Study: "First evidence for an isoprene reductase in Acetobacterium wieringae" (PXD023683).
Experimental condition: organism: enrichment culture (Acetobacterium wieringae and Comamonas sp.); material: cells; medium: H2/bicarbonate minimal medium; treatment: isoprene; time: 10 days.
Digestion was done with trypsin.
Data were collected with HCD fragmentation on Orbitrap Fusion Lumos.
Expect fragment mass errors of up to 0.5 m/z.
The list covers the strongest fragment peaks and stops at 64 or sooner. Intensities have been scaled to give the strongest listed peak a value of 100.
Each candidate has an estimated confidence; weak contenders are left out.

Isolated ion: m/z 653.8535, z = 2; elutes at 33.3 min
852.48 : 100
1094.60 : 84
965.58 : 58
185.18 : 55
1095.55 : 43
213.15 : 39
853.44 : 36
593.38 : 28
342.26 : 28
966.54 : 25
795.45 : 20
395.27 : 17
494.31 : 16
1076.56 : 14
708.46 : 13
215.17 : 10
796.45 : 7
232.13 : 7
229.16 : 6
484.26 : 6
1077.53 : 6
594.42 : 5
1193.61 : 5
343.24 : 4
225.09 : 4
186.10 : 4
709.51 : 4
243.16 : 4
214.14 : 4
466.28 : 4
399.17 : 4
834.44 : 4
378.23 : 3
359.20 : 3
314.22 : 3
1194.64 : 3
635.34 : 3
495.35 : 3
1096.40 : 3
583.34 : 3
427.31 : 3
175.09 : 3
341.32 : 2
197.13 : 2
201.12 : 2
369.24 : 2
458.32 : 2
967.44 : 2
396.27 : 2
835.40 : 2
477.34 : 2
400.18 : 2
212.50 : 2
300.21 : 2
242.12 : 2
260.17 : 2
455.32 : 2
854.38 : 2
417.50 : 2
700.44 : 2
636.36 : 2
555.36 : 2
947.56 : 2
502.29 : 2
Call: LVELGSDVVYGR
Probability: 0.99
Mods: none | Formula: C58H95N15O19 | Monoisotopic mass: 1305.6929 Da | Mass error: -0.3 ppm | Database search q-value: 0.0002
Peak identities: {"852.48": "y8", "1094.60": "y10", "965.58": "y9", "185.18": "a2", "1095.55": "y10 isotope", "213.15": "b2", "853.44": "y8 isotope", "593.38": "y5", "342.26": "b3", "966.54": "y9 isotope", "795.45": "y7", "395.27": "y3", "494.31": "y4 or b5-H2O", "1076.56": "y10-H2O", "708.46": "y6", "215.17": "y2-NH3", "796.45": "y7 isotope", "232.13": "y2", "484.26": "a5", "594.42": "y5 isotope", "1193.61": "y11", "709.51": "y6 isotope", "834.44": "y8-H2O", "378.23": "y3-NH3", "314.22": "a3", "1194.64": "y11 isotope", "427.31": "a4", "175.09": "y1", "396.27": "y3 isotope", "477.34": "y4-NH3", "455.32": "b4", "947.56": "y9-H2O"}